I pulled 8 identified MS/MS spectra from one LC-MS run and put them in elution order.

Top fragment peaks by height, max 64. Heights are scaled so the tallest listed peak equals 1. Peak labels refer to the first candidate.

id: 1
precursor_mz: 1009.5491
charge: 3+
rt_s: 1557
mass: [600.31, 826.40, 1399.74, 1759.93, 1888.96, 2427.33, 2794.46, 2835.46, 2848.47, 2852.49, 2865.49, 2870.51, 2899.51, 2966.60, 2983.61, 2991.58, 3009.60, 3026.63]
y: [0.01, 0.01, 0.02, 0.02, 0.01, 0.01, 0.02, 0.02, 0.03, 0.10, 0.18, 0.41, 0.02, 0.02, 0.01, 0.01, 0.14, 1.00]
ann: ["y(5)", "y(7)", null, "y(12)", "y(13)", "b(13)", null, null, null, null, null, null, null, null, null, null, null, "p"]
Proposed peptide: (+304.21)-SANK(+304.21)EESEK(+304.21)ERPEEQAPR - 0.90

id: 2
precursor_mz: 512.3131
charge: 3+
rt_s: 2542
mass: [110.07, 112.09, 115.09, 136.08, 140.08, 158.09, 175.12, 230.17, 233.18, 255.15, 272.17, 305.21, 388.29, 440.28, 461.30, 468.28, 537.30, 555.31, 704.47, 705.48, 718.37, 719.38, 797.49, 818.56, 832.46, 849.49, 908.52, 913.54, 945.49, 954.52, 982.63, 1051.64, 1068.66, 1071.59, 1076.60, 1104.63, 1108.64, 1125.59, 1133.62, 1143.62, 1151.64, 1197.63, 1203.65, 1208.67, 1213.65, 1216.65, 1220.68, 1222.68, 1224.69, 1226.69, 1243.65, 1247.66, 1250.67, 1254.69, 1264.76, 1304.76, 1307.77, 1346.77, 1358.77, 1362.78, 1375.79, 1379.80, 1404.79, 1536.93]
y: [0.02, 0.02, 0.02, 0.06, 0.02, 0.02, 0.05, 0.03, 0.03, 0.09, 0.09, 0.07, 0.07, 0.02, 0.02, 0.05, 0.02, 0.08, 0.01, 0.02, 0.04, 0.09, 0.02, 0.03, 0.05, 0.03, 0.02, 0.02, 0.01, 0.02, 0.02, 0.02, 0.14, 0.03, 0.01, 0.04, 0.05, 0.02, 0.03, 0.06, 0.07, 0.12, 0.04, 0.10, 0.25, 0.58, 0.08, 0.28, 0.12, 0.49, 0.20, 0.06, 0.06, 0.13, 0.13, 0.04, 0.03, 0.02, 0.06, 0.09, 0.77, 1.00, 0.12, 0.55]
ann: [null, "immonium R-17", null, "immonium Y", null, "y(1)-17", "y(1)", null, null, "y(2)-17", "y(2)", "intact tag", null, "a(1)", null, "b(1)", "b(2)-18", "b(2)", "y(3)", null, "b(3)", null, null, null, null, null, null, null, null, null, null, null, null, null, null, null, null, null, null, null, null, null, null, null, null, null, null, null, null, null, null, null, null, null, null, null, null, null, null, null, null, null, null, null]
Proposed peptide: (+304.21)-YSYLK(+304.21)PR - 0.90

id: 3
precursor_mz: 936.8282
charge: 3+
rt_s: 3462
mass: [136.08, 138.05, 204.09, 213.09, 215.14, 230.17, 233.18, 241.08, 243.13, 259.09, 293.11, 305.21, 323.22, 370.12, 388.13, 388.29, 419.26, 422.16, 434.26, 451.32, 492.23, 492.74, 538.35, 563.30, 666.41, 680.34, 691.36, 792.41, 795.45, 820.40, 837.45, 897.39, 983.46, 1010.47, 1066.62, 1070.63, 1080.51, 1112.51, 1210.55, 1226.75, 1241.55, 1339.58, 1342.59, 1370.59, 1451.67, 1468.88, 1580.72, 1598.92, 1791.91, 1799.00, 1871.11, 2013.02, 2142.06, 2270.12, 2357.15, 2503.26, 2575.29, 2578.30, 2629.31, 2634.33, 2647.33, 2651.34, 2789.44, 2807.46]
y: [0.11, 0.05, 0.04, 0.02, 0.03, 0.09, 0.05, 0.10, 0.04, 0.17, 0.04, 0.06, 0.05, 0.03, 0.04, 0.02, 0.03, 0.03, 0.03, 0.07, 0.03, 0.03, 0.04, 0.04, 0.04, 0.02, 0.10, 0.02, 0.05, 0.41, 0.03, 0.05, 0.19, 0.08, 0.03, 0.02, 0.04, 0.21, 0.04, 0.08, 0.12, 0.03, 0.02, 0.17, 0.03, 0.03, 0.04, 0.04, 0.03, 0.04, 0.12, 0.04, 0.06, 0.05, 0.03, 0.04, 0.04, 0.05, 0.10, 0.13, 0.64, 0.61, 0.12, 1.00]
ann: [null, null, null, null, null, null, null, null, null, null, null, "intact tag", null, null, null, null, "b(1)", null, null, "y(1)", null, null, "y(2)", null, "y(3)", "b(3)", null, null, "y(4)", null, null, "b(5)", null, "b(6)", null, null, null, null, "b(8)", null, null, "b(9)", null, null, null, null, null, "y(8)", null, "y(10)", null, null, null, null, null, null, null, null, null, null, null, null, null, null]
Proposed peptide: (+304.21)-NC(+57.02)TC(+57.02)GLAEELEK(+304.21)EQSK(+304.21) - 0.90

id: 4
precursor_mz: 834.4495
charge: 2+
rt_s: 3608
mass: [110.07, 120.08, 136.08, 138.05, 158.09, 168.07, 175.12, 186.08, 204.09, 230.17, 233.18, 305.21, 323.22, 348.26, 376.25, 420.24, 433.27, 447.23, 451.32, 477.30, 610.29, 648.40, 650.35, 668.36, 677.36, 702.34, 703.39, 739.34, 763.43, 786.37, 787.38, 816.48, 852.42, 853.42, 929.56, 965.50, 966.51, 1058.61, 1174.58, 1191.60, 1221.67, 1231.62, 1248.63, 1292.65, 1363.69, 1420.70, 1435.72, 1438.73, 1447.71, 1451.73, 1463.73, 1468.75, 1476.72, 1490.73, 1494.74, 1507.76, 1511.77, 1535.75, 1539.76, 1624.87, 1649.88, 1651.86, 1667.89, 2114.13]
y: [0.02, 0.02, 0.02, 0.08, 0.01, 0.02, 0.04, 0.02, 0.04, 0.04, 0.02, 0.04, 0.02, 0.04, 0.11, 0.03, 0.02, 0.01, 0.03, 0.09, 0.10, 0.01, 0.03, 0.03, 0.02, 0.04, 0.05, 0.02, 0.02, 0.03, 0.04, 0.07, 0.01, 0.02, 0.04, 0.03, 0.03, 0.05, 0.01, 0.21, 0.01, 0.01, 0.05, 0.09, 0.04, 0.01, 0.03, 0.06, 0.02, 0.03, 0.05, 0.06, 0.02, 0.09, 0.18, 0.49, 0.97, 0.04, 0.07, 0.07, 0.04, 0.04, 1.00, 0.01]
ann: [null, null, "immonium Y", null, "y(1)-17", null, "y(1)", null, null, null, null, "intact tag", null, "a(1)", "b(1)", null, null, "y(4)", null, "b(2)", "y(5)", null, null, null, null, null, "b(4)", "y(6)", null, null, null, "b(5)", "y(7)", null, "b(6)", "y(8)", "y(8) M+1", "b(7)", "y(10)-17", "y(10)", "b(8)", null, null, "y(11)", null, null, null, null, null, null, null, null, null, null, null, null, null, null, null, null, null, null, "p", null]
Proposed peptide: (+304.21)-ATPELLEYGQSR - 0.99

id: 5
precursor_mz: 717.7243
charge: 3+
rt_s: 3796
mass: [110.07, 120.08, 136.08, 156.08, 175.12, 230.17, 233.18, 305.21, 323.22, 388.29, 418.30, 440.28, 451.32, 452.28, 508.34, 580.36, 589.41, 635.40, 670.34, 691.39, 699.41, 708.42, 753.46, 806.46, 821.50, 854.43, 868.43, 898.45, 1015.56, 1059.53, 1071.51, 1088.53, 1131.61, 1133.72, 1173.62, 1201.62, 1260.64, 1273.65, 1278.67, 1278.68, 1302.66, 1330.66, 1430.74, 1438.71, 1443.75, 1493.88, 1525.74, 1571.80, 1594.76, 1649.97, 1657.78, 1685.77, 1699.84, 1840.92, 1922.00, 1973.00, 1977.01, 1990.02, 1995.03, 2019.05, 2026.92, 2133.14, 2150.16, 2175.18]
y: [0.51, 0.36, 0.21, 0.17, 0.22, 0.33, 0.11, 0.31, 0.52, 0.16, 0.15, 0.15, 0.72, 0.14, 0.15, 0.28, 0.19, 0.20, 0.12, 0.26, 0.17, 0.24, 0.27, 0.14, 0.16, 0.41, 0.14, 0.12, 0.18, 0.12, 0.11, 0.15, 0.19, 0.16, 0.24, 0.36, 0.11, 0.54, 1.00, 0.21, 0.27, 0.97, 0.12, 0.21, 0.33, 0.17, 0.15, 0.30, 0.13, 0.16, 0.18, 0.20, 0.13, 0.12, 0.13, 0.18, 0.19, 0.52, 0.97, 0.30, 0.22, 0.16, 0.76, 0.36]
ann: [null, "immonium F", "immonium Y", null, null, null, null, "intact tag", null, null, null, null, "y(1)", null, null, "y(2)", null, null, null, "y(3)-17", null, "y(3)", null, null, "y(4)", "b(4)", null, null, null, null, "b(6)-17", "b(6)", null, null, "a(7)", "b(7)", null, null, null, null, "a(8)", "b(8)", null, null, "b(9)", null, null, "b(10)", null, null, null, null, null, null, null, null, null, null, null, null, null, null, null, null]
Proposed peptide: (+304.21)-DRYDSFIELQEK(+304.21) - 0.99

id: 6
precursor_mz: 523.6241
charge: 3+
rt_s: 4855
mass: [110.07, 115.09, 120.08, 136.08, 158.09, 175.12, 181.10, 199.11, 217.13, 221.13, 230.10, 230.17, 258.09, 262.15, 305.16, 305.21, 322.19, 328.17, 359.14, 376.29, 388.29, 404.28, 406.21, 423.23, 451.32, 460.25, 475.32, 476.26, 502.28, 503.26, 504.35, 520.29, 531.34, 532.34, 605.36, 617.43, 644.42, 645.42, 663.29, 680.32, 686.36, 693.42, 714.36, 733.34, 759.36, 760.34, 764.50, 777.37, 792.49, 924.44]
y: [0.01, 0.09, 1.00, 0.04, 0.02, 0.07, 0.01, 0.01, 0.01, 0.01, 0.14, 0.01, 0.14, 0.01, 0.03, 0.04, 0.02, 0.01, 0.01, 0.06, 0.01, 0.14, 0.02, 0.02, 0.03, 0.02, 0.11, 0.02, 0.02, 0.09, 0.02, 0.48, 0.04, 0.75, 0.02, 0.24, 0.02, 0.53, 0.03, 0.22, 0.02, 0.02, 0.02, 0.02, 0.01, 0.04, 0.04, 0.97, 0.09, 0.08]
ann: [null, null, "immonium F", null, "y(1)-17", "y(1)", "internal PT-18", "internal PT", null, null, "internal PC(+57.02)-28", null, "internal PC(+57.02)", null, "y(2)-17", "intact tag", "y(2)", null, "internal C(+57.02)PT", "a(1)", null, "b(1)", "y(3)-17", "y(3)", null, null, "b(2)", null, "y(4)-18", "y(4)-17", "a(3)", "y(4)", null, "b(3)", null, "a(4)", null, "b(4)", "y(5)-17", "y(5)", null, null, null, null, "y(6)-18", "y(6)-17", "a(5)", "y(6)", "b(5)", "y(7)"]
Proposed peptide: (+304.21)-VAGIFPC(+57.02)PTFR - 0.99

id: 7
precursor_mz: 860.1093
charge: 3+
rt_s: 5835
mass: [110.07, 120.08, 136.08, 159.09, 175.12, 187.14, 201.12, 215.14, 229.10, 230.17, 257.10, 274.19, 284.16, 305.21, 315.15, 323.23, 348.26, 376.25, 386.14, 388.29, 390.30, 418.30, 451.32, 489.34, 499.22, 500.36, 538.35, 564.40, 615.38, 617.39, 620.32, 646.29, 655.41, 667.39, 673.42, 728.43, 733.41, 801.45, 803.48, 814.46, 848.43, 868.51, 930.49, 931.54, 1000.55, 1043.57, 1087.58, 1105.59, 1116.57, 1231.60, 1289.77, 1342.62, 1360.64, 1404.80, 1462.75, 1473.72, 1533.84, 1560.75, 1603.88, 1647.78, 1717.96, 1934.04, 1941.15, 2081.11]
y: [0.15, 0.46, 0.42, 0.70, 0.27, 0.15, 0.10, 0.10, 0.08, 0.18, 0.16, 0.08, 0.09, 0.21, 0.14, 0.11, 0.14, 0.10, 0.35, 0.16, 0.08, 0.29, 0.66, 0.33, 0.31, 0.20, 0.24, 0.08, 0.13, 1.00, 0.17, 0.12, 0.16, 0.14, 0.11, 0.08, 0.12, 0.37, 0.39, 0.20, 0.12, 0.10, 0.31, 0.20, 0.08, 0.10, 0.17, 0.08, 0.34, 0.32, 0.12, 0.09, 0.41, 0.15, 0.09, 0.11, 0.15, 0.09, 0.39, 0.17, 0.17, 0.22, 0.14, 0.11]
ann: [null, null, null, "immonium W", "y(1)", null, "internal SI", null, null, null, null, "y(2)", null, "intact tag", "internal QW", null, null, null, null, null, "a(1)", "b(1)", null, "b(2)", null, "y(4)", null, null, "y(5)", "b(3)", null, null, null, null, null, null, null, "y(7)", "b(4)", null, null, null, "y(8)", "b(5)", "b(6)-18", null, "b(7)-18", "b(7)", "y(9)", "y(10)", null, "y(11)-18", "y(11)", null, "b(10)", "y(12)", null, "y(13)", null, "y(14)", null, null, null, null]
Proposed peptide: (+304.21)-IAQWQSSIEDWEGEDLLVR - 0.99

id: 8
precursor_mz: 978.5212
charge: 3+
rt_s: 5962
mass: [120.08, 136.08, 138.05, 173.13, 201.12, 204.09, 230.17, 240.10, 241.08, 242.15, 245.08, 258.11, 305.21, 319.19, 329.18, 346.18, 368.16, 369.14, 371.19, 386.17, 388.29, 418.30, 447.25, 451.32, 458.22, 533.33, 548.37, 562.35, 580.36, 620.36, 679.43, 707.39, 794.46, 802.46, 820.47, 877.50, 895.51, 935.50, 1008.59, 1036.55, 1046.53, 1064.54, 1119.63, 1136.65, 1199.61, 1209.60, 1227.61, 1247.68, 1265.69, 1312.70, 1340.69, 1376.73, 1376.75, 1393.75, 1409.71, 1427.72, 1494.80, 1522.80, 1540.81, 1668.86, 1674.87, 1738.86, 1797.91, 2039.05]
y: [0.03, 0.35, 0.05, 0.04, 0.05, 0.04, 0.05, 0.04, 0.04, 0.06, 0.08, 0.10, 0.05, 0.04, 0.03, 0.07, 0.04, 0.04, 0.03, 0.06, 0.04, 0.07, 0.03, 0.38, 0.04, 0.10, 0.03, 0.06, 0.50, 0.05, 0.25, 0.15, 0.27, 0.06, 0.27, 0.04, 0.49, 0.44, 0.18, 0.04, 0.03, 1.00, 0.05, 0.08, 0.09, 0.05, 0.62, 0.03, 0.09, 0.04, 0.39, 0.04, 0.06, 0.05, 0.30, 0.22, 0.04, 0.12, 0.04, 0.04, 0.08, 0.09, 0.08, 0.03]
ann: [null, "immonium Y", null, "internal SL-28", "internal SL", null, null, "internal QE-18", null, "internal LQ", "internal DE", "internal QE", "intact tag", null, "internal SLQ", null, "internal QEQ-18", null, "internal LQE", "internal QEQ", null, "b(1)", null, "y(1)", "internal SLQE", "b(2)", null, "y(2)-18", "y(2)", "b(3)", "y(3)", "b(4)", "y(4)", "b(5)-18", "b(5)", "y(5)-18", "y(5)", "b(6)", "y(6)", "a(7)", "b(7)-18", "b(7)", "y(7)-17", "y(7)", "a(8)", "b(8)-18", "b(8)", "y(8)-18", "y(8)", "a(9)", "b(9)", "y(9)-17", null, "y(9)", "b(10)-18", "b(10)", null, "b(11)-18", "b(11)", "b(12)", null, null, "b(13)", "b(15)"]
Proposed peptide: (+304.21)-LDSSLDEYLSLQEQLTDVEK(+304.21) - 0.99

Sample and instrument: Organism: Rattus norvegicus. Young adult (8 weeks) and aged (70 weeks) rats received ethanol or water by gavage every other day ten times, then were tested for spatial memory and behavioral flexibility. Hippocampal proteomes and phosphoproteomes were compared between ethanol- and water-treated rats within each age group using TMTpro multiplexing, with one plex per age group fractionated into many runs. Sample details: material: hippocampus; time: young adult (8 weeks old at start); tmt mix: ethanol gavage and water gavage rats; fraction: 20. The sample was digested using trypsin. MS/MS acquired on Q Exactive HF.